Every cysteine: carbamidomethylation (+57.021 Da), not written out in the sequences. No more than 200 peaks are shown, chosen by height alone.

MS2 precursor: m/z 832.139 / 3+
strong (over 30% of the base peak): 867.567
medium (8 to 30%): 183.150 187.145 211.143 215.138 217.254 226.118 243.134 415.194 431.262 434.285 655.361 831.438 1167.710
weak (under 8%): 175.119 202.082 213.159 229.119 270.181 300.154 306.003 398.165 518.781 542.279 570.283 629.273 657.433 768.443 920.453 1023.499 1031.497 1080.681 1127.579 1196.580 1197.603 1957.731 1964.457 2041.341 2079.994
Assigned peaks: 431.262 [y4]; 657.433 [y6 +LI]; 867.567 [y8 +PI]; 434.285 [y8^2]; 1080.681 [y10 +NV]; 1167.710 [y11 +S]; 243.134 [b2 +IE]; 542.279 [b5 +LDA]; 655.361 [b6 +L]; 768.443 [b7 +L]; 215.138 [a2]; 183.150 [internal PI-28]; 202.082 [internal SN]; 211.143 [internal PI]; 229.119 [internal LD]; 300.154 [internal LDA]
Possible peptides: {"IELDALLTDETISNVPILILGNK": 0.90}
Modifications: none; Chemical formula: C112H192N26O37; Monoisotopic mass: 2493.3942 Da; Protein: small monomeric GTPase (sar1ab, B7ZD40); Precursor neutral mass: 2493.395 Da

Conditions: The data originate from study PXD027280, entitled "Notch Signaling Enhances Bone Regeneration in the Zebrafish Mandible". Sample from Danio rerio. Experimental condition: material: regenerating mandible tissue. The digestion used trypsin. The mass spectrometer used for acquisition was Q Exactive HF. Multiply charged fragments may be listed at their singly charged m/z, since the data were charge-deconvoluted.